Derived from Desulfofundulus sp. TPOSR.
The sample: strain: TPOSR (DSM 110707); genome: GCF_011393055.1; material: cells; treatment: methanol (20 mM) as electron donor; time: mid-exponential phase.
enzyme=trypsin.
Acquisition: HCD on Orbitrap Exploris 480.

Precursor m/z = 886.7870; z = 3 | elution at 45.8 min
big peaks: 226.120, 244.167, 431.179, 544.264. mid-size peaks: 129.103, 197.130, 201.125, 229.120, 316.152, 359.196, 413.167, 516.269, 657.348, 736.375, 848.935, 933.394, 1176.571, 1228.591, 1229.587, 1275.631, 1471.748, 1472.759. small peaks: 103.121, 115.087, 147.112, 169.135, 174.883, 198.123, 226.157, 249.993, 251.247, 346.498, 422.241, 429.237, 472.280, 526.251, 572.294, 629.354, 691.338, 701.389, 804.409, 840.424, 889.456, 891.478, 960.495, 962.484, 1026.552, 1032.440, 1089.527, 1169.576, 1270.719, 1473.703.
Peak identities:
  147.112 y1
  244.167 y2
  359.196 y3
  472.280 y4
  889.456 y8
  960.495 y9
  1089.527 y10
  1176.571 y11
  1275.631 y12
  1471.748 y14
  736.375 y14^2
  848.935 y16^2
  229.120 b2
  316.152 b3
  431.179 b4
  544.264 b5
  657.348 b6
  804.409 b7
  962.484 b9
  129.103 y1-H2O
  226.157 y2-H2O
  840.424 y16-NH3^2
  413.167 b4-H2O
  526.251 b5-H2O
  1169.576 b11-H2O
  201.125 a2
  516.269 a5
  629.354 a6
  169.135 int(PV-CO)
  197.130 int(PV)
  198.123 int(PQ-CO)
  226.120 int(PQ)
  422.241 int(PQPV)
  429.237 int(LSDI)
  1472.759 y14 M+1
Ranked matches: {"DLSDIIFGTPQPVVSEANM(+15.99)GVLDPK": "99%"}
Modified residues: oxidation on M19
Intensity explained: 79%
Cleavages seen: 17 of 24
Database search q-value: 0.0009
Protein: Carbon monoxide dehydrogenase (SAMN02745219_00981, A0A1M6DNC7)
Residues: 251-275
Neutral mass: 2657.339 Da
Order not shown by the fragments: D1-L2, G8-T9, P10-Q11, P12-V13, N18-V21